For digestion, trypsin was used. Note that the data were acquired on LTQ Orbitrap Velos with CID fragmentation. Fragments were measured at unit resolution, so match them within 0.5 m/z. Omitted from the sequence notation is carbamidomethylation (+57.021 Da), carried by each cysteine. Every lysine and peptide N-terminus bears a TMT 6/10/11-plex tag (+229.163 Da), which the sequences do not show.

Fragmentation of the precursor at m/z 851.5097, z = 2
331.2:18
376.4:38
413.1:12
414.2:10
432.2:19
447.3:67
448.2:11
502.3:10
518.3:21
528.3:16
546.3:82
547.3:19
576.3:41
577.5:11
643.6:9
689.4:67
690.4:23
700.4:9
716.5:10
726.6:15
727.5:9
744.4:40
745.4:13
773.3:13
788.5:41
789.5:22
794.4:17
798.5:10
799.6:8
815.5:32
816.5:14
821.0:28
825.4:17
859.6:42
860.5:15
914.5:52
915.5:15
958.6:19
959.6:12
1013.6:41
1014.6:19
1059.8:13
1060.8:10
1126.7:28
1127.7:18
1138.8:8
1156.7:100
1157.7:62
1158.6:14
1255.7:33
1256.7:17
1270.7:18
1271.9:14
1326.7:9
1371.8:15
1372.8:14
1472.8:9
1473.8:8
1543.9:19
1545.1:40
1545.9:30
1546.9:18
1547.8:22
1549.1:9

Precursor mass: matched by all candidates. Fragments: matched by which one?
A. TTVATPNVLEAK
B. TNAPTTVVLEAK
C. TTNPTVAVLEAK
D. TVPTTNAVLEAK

TTNPTVAVLEAK, candidate C.

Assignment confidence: 99%
Ion assignments: 1156.7 (y9+), 546.3 (b3+), 447.3 (y2+), 689.4 (y4+), 1157.7 (y9+ iso1), 914.5 (b7+), 859.6 (y6+), 1013.6 (b8+), 788.5 (y5+), 576.3 (y3+), 744.4 (b5+), 376.4 (y1+), 1255.7 (b10+), 1126.7 (b9+), 690.4 (y4+ iso1), 789.5 (y5+ iso1), 518.3 (a3+), 547.3 (b3+ iso1), 432.2 (b2+), 1014.6 (b8+ iso1), 958.6 (y7+), 1270.7 (y10+), 331.2 (b1+), 1127.7 (b9+ iso1), 825.4 (b6-H2O+), 1256.7 (b10+ iso1), 528.3 (b3-H2O+), 915.5 (b7+ iso1), 860.5 (y6+ iso1), 1371.8 (y11+), 1271.9 (y10+ iso1), 1372.8 (y11+ iso1), 745.4 (b5+ iso1), 959.6 (y7+ iso1), 448.2 (y2+ iso1), 577.5 (y3+ iso1), 716.5 (a5+), 1326.7 (b11+)